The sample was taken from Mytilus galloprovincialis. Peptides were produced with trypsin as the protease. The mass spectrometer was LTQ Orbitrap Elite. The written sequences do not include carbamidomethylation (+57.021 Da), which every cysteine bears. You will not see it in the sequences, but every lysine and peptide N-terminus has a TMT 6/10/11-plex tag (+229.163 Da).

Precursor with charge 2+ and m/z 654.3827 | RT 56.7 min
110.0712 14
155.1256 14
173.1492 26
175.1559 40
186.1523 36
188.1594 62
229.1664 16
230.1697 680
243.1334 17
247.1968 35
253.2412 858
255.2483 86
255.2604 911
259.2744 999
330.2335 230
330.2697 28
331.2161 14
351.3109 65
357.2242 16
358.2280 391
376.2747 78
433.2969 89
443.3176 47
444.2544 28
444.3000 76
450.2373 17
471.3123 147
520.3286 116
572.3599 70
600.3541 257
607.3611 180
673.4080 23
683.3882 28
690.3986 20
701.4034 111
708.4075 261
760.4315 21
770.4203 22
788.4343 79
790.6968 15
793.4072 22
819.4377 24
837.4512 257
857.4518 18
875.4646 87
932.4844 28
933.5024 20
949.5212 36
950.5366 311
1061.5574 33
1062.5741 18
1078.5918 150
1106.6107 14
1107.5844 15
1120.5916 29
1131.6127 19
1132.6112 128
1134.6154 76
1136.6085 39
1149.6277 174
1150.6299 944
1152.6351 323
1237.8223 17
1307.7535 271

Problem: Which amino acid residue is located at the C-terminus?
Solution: Lysine, written K.

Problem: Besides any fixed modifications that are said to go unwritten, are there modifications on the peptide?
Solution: No, nothing to report.

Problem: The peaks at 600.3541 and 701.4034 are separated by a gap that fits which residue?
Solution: Observed difference: 101.0493. Matching residue: threonine (T). Residue mass: 101.0477.

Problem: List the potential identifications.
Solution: QLETSSGK, high

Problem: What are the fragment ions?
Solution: whole tag 230.1697, a1 330.2335, b1 358.2280, y1 376.2747, y2 433.2969, a2 443.3176, b2 471.3123, y3 520.3286, a3 572.3599, b3 600.3541, y4 607.3611, a4 673.4080, b4-H2O 683.3882, y5-H2O 690.3986, b4 701.4034, y5 708.4075, b5-H2O 770.4203, b5 788.4343, y6-H2O 819.4377, y6 837.4512, b6-H2O 857.4518, b6 875.4646, b7 932.4844, y7-NH3 933.5024, y7 950.5366, precursor 1307.7535

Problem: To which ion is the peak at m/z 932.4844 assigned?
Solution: At m/z 932.4844: b7, corresponding to the first 7 residues (QLETSSG), charge 1+.